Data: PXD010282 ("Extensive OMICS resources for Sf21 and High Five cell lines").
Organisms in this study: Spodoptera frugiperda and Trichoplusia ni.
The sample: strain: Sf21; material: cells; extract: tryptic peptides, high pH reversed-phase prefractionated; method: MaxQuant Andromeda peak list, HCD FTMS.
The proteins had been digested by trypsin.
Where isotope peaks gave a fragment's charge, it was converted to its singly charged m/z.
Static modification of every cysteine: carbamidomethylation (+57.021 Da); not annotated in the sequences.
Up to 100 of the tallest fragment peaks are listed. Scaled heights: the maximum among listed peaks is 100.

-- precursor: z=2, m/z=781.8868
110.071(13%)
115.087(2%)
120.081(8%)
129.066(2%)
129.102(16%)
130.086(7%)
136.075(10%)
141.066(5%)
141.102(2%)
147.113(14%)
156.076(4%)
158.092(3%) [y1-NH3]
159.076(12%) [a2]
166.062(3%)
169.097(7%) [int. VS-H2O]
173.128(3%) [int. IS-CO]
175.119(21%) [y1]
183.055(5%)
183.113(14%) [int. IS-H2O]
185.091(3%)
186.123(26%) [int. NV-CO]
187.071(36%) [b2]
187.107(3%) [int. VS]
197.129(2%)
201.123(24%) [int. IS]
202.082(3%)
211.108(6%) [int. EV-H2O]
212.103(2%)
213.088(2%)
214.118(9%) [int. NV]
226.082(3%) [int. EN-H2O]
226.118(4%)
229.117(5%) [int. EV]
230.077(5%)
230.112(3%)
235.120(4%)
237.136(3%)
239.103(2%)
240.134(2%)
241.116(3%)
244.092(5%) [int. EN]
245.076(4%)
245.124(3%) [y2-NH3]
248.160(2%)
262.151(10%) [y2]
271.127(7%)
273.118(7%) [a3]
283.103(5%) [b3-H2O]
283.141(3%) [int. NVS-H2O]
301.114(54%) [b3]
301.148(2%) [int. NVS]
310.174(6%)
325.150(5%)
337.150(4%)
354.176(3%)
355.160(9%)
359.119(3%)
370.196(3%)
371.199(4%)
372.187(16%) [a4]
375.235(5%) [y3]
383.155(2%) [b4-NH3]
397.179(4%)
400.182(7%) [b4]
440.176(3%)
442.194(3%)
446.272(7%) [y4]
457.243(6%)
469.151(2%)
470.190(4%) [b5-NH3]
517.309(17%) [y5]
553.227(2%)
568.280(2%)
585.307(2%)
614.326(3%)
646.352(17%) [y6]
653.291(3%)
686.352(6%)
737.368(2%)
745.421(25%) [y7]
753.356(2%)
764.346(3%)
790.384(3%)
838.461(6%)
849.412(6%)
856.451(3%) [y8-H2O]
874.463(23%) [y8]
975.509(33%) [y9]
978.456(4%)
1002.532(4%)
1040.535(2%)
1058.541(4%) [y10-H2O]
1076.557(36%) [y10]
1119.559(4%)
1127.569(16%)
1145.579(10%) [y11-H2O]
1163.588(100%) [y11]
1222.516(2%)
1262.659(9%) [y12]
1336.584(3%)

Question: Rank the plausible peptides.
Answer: GENVSTTEVEAAISR
Conf.: 0.99

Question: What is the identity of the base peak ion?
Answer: m/z: 1163.588 | Ion: y11 | Description: the last 11 residues (STTEVEAAISR), charge 1+

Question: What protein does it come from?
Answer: Very long-chain fatty acid transport protein (LOC118273025, A0A9R0D9V2, Spodoptera frugiperda), residues 520 to 534 (not unique: other genes encoding it, 1).

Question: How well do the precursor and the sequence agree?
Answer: Using the theoretical m/z of 781.8865, one obtains an error of +0.4 ppm.

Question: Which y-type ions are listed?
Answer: y1, y2, y3, y4, y5, y6, y7, y8, y9, y10, y11 and y12.